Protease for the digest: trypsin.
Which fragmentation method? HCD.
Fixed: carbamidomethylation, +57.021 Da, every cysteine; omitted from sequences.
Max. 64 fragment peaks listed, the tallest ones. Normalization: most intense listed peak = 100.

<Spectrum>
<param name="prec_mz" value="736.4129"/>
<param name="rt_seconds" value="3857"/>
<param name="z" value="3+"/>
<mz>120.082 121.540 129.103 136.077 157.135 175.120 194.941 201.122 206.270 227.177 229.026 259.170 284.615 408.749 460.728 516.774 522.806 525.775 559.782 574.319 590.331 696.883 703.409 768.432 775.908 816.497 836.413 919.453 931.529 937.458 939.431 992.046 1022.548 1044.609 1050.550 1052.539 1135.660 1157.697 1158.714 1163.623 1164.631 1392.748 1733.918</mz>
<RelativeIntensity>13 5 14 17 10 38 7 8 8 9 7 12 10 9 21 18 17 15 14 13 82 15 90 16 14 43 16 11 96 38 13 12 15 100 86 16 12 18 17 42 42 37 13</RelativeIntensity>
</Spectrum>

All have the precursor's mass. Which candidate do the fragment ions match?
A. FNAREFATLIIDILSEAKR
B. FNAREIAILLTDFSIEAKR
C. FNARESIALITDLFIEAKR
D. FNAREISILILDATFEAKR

A, sequence FNAREFATLIIDILSEAKR.

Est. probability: 0.99
Peaks accounted for:
mz,ion
1044.61,y9
931.53,y8
703.41,y6
1050.55,b9
590.33,y5
816.50,y7
1164.63,b10 isotope
1163.62,b10
937.46,b8
175.12,y1
460.73,b8-NH3^2
1157.70,y10
516.77,b9-H2O^2
522.81,y9^2
836.41,b7
1022.55,a9
525.78,b9^2
120.08,F immonium
919.45,b8-H2O
408.75,y7^2
227.18,internal LI